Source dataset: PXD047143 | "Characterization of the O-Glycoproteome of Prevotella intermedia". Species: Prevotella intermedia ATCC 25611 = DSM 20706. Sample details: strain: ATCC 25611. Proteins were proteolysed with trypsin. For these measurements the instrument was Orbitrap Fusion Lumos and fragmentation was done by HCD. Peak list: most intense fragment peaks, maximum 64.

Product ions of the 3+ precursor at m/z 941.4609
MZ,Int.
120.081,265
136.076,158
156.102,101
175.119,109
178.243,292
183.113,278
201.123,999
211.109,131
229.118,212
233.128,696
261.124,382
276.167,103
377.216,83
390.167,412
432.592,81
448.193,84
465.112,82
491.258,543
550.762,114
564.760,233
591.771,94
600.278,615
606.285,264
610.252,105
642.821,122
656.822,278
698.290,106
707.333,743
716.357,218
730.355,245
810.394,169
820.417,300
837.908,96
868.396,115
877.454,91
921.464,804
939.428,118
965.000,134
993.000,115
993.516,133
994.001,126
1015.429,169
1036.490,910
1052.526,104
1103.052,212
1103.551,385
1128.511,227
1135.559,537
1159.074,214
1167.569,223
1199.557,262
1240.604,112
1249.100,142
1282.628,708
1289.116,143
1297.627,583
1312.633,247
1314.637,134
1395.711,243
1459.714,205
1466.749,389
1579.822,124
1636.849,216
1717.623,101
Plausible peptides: {"EVPYEGYGPH[Carbamidomethyl]GIAIFVDTLTDNTTR": "favoured, 70%", "none of these": "outside chance, 30%"}
Fragment assignments:
201.123,a2
1036.490,y9
921.464,y8
707.333,y6
1282.628,y11
233.128,int(PY-CO)
1297.627,y23++
491.258,y4
1135.559,y10
390.167,int(PYE)
1466.749,y13
1103.551,y20++ isotope
261.124,int(PY)
820.417,y7
120.081,F immonium
606.285,y5
1395.711,y12
1167.569,y21++
1636.849,y15
229.118,b2
1103.052,y20++
136.076,Y immonium
1289.116,y23-NH3++
1249.100,y22++
211.109,b2-H2O
1579.822,y14
993.000,y18++
175.119,y1
610.252,int(PYEGY)
276.167,y2
377.216,y3